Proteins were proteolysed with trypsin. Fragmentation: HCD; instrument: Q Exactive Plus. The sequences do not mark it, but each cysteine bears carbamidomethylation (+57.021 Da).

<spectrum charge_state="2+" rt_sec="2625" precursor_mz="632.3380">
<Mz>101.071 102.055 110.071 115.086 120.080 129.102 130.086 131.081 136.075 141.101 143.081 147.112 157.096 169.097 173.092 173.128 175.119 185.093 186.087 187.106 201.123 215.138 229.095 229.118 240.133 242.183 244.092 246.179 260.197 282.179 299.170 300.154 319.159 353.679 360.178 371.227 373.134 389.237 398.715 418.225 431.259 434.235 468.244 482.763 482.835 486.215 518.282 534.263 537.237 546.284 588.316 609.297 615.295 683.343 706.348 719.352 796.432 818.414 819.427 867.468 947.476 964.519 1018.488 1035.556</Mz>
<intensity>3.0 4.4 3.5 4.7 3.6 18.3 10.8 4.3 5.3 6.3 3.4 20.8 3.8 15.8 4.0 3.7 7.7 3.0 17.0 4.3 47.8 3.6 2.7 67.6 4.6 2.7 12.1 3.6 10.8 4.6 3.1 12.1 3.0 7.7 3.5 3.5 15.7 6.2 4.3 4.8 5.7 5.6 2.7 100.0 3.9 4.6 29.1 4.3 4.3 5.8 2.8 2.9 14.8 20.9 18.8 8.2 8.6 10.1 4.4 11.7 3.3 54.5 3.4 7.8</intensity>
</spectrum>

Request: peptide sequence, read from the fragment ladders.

For precursor m/z 632.3380 and charge 2+: neutral mass 1262.661 Da.

We read the y series from the C-terminus, starting from water plus a proton (19.018):
y1 147.112: +128.094 = K
y2 246.179: +99.067 = V
y4 431.259: +185.080 = tentatively A + N, or G + Q, order unknown
y5 546.284: +115.025 = D
y6 683.343: +137.059 = H
y7 796.432: +113.089 = L/I
y8 867.468: +71.036 = A
y9 964.519: +97.051 = P
y10 1035.556: +71.037 = A
Beyond the last y ion, up to the whole peptide (MH+): 228.11 = tentatively D + L/I, or E + V, or M + P, order unknown

In the b series, reading runs from the N-terminus and begins at a proton (1.007):
b2 229.118: +228.111 = tentatively D + L/I, or E + V, or M + P, order unknown
b3 300.154: +71.036 = A
b5 468.244: +168.090 = tentatively A + P, order unknown
b? 1018.488: +550.244 = residues not identified by this step
Gap from the last b ion to MH+ - H2O: 227.17 = tentatively K + V, order unknown

Putting the steps together: {228.111}APALHD{185.080}VK. This is not a full sequence. L stands for leucine or isoleucine, which have the same mass.

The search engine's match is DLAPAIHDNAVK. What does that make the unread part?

228.111 Da is DL, whose residues add up to 228.111.
185.080 Da is NA, whose residues add up to 185.080.
Peptide mass: 1262.662 Da (calculated).

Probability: 0.99
Annotated peaks: 110.071 -> imm H; 129.102 -> y1-H2O; 130.086 -> y1-NH3; 141.101 -> int. AP-CO; 147.112 -> y1; 169.097 -> int. AP; 186.087 -> int. NA; 201.123 -> a2; 229.118 -> b2; 240.133 -> int. APA; 246.179 -> y2; 282.179 -> int. LAP; 300.154 -> b3; 398.715 -> y7++; 431.259 -> y4; 434.235 -> y8++; 468.244 -> b5; 482.763 -> y9++; 518.282 -> y10++; 534.263 -> int. PAIHD; 546.284 -> y5; 683.343 -> y6; 796.432 -> y7; 867.468 -> y8; 964.519 -> y9; 1018.488 -> b10; 1035.556 -> y10